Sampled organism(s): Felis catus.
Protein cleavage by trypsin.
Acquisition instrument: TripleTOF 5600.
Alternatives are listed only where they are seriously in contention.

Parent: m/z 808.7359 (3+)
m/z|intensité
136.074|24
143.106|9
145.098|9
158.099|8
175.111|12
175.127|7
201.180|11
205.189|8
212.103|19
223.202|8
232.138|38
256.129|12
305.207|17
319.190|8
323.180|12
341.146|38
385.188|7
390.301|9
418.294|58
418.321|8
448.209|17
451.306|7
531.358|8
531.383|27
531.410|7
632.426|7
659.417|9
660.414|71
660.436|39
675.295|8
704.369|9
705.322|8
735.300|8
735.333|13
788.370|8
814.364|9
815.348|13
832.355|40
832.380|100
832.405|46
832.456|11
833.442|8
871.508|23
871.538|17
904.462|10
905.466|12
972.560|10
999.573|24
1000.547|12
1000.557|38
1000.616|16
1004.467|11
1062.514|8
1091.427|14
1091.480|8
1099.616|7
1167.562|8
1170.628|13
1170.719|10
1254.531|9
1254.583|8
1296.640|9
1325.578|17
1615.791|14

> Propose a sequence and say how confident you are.
(itraq8)-IIEPNEVAYSGDPGTETDGR (prob. 0.99)

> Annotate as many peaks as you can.
Y immonium = 136.074 | int(PN) = 212.103 | y2 = 232.138 | int(PGT) = 256.129 | int(EPN) = 341.146 | a1 = 390.301 | b1 = 418.294 | y4 = 448.209 | b2 = 531.383 | a3 = 632.426 | b3 = 660.414 | y7 = 735.333 | y8-H2O = 814.364 | y8-NH3 = 815.348 | y8 = 832.380 | b5 = 871.508 | a6 = 972.560 | b6 = 1000.557 | y11 = 1091.480 | b7 = 1099.616 | y12 = 1254.531 | y13 = 1325.578

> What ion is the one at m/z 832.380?
The peak at m/z 832.380 belongs to y8, i.e. the last 8 residues (PGTETDGR), charge 1+.

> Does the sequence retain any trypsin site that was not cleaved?
There are none.